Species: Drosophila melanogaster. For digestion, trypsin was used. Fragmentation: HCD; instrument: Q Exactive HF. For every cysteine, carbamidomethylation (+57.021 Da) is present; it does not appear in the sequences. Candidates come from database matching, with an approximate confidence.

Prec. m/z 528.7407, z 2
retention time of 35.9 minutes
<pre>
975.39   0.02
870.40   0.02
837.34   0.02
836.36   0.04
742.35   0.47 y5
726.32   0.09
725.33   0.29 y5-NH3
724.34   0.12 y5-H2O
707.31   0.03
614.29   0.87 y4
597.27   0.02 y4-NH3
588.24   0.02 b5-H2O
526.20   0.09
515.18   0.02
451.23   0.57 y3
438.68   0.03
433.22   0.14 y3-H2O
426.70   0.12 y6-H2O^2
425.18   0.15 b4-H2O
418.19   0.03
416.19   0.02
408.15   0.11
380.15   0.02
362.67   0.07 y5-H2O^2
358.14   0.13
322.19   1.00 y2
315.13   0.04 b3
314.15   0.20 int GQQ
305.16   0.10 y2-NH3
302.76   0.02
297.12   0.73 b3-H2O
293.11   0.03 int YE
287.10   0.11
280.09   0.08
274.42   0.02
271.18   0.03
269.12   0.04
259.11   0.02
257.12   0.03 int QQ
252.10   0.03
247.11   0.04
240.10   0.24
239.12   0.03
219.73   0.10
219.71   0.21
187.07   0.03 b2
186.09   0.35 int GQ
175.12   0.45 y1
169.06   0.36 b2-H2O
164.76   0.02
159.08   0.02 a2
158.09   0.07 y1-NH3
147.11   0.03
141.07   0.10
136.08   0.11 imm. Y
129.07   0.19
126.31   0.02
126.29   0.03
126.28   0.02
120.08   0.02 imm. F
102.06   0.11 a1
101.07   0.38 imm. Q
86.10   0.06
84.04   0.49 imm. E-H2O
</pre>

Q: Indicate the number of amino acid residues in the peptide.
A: Peptide length = 8 residues.

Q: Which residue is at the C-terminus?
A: R (arginine).

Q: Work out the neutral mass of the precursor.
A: Multiplying (m/z − 1.00728) by 2 gives a neutral mass of 1055.467 Da.

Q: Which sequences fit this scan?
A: EGQQYEFR (99%)

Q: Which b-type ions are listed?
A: b2 and b3.